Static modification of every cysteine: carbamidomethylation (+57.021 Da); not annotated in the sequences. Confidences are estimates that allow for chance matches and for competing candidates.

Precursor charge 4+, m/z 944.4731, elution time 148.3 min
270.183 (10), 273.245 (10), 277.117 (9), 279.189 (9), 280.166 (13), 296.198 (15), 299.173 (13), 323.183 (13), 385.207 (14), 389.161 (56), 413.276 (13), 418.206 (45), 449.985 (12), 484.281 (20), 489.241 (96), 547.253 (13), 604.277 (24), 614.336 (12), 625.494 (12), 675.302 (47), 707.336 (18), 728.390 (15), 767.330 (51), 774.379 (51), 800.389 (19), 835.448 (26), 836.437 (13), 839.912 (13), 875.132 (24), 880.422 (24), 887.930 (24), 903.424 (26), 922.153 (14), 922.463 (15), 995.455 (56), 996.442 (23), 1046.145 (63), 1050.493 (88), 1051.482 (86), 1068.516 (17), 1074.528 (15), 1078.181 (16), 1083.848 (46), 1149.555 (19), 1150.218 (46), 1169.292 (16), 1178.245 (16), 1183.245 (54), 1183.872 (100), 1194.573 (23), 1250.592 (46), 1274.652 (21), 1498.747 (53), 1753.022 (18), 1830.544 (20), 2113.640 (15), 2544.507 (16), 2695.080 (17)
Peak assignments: y4 (418.206); y5 (489.241); y6 (604.277); y7 (767.330); y8 (880.422); y9 (995.455); y11 (1194.573); y16++ (839.912); y20++ (1068.516); y32+++ (1150.218); y33+++ (1183.245); b4 (413.276)
Best hit: ILVSLLQANRNEGDDVDKDLAGQDAKDLYDAGEGR at M+1 - 0.85
Elemental formula: C158H257N47O60; Backbone bonds with an ion: 12 of 34; Protein match: Annexin A13 (ANXA13, P27216); Species: Homo sapiens; Observed mass: 3773.863 Da (M+1 peak)

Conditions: The material is from Homo sapiens. Recorded for this sample: material: colon mucosa biopsy; clinical group: rheumatoid arthritis, gastrointestinal healthy; method: label-free LC-MS/MS, Q Exactive Plus, positive DDA. Cleaved with trypsin. Frag. method: HCD.